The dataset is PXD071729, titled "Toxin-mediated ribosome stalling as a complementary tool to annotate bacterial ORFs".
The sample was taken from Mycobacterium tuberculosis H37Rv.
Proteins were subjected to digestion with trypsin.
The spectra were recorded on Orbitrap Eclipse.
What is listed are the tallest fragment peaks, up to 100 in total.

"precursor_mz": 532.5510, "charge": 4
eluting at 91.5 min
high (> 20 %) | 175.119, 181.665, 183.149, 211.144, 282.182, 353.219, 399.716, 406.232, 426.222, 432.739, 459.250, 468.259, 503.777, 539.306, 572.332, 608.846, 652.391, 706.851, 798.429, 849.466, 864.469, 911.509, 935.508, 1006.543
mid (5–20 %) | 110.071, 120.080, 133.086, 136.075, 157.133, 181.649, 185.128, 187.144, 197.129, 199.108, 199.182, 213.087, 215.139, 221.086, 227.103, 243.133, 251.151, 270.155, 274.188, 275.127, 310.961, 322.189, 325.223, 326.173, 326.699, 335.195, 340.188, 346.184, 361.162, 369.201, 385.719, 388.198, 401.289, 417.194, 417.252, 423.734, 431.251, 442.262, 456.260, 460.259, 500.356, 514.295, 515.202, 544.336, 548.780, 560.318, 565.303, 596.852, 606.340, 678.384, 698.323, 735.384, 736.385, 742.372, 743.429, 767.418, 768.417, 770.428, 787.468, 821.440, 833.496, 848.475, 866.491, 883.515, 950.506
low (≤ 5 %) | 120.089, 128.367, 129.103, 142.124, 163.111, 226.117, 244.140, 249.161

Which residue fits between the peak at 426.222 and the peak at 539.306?
The gap amounts to 113.084; the matching residue is leucine or isoleucine (L/I) at residue mass 113.084.

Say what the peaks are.
m/z 175.119: y1 +R
m/z 369.201: y3 +HG
m/z 426.222: y4 +G
m/z 539.306: y5 +L
m/z 270.155: y5++
m/z 652.391: y6 +L
m/z 326.699: y6++
m/z 767.418: y7 +D
m/z 864.469: y8 +P
m/z 432.739: y8++
m/z 935.508: y9 +A
m/z 468.259: y9++
m/z 1006.543: y10 +A
m/z 503.777: y10++
m/z 560.318: y11++ +I
m/z 608.846: y12++ +P
m/z 406.232: y12+++
m/z 185.128: b2 +LA
m/z 322.189: b3 +H
m/z 459.250: b4 +H
m/z 572.332: b5 +L
m/z 335.195: b6++ +P
m/z 798.429: b7 +E
m/z 399.716: b7++
m/z 911.509: b8 +I
m/z 456.260: b8++
m/z 596.852: b11++ +PIA
m/z 423.734: y8-H2O++
m/z 157.133: a2
m/z 431.251: a4
m/z 544.336: a5
m/z 770.428: a7
m/z 883.515: a8
m/z 183.149: internal LP-CO
m/z 199.108: internal PE-CO
m/z 211.144: internal LP
m/z 213.087: internal PD
m/z 215.139: internal EI-CO
m/z 227.103: internal PE
m/z 243.133: internal EI
m/z 251.151: internal HL
m/z 275.127: internal HH
m/z 282.182: internal PIA
m/z 326.173: internal PDL
m/z 340.188: internal LPE
m/z 353.219: internal PIAA
m/z 565.303: internal PIAAPD
m/z 110.071: Imm-H

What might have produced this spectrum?
LAHHLPEIPIAAPDLLGHGR
Confidence: 99%
Competing matches: n/a

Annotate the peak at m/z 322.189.
m/z: 322.189 | Ion: b3 | Description: the first 3 residues (LAH), charge 1+